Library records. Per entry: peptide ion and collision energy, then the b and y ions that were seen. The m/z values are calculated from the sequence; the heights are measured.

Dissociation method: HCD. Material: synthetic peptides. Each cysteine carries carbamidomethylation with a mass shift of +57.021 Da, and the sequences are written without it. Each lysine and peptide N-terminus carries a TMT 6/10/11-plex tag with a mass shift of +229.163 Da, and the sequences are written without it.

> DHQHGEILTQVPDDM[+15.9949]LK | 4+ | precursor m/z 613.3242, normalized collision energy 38
318.7012;0.020 y3 2+
345.1971;0.070 b1
374.1904;0.100 b4 2+
376.2757;0.500 y1
402.7011;0.120 b5 2+
420.8893;0.020 b9 3+
467.2224;1.000 b6 2+
482.2561;0.400 b2
489.3598;0.260 y2
523.7645;0.740 b7 2+
531.7888;0.010 y7 2+
580.3065;0.270 b8 2+
610.3146;0.100 b3
630.8303;0.080 b9 2+
636.3952;0.040 y3
694.8596;0.110 b10 2+
744.3939;0.020 b11 2+
747.3735;0.050 b4
751.4221;0.040 y4
804.3950;0.010 b5
866.4491;0.040 y5
933.4376;0.030 b6
963.5018;0.060 y6
1046.5217;0.020 b7

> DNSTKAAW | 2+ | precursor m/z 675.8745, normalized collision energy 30
205.0972;0.080 y1
276.1343;0.020 y2
345.1971;0.710 b1
459.2401;0.100 b2
502.7925;0.330 b5 2+
538.3110;0.630 b6 2+
546.2721;0.070 b3
573.8296;1.000 b7 2+
647.3198;0.090 b4
704.4293;0.090 y4
805.4769;0.040 y5
892.5090;0.040 y6
1006.5519;0.110 y7

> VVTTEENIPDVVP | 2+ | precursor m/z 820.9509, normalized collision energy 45
116.0706;0.350 y1
215.1390;0.120 y2
329.2386;1.000 b1
428.3070;0.810 b2
529.3547;0.580 b3
630.4024;0.430 b4
759.4450;0.780 b5
888.4876;0.830 b6
1002.5305;0.710 b7
1115.6146;0.030 b8

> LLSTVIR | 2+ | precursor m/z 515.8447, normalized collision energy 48
175.1190;1.000 y1
288.2030;0.100 y2
343.2543;0.480 b1
387.2714;0.060 y3
456.3383;0.350 b2
488.3191;0.040 y4
543.3704;0.560 b3
575.3511;0.100 y5
644.4180;0.540 b4
688.4352;0.120 y6
743.4865;0.100 b5
856.5705;0.050 b6

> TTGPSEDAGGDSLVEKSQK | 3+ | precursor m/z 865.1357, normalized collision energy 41
331.2179;0.960 b1
376.2757;0.710 y1
432.2656;0.610 b2
474.8158;0.500 y4 2+
489.2870;0.740 b3
504.3343;0.280 y2
539.3370;0.230 y5 2+
588.8713;0.230 y6 2+
591.3663;0.970 y3
645.4133;0.150 y7 2+
673.3718;0.320 b5
688.9293;0.700 y8 2+
802.4144;0.320 b6
838.9828;0.510 y12 2+
917.4413;1.000 b7
948.6243;0.230 y4
1004.5336;0.130 y15 2+
1077.6669;0.350 y5
1081.5707;0.190 y17 2+
1217.5483;0.440 b11

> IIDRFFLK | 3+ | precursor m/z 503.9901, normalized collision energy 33
245.1835;0.020 y2 2+
318.7177;0.030 y3 2+
343.2543;0.170 b1
364.2368;0.500 b4 2+
376.2757;0.760 y1
437.7710;0.080 b5 2+
456.3383;0.180 b2
470.3025;1.000 y5 2+
489.3598;0.710 y2
511.3052;0.090 b6 2+
527.8160;0.050 y6 2+
567.8473;0.110 b7 2+
571.3653;0.530 b3
584.3580;0.260 y7 2+
636.4282;0.320 y3
783.4966;0.210 y4

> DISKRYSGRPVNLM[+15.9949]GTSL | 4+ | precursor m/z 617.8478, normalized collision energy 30
132.1019;0.800 y1
219.1339;1.000 y2
345.1971;0.200 b1
540.3192;0.200 b10 3+
611.3563;0.133 b12 3+
649.0510;0.067 b13 3+
698.0627;0.200 b14 3+
708.7314;0.067 y17 3+
717.0699;0.267 b15 3+
750.7525;0.733 b16 3+
779.7632;0.600 b17 3+